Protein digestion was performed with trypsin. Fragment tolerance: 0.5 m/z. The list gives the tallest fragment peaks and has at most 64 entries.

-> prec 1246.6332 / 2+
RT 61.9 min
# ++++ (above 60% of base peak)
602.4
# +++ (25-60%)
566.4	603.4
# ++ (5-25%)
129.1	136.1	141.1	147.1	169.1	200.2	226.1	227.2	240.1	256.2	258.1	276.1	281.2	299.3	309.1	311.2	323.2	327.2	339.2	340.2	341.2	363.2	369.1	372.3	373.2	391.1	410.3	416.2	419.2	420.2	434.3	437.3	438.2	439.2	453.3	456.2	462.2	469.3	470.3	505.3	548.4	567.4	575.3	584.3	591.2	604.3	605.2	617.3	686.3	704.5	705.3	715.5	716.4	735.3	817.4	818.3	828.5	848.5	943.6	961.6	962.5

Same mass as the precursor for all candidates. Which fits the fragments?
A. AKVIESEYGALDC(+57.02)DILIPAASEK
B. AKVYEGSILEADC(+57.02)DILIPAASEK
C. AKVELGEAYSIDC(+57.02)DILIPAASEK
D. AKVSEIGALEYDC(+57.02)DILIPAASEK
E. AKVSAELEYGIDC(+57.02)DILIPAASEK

Candidate B. Count of matched b and y ions: 10 for A, 15 for B, 11 for C, 10 for D and 10 for E.

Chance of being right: 0.99
Assignments:
mz,ion
147.1,y1
276.1,y2
363.2,y3
434.3,y4
505.3,y5
602.4,y6
715.5,y7
828.5,y8
200.2,b2
299.3,b3
462.2,b4
591.2,b5
735.3,b7
848.5,b8
961.6,b9
129.1,y1-H2O
258.1,y2-H2O
416.2,y4-H2O
584.3,y6-H2O
281.2,b3-H2O
943.6,b9-H2O
136.1,imm(Y)
603.4,y6 13C
716.4,y7 13C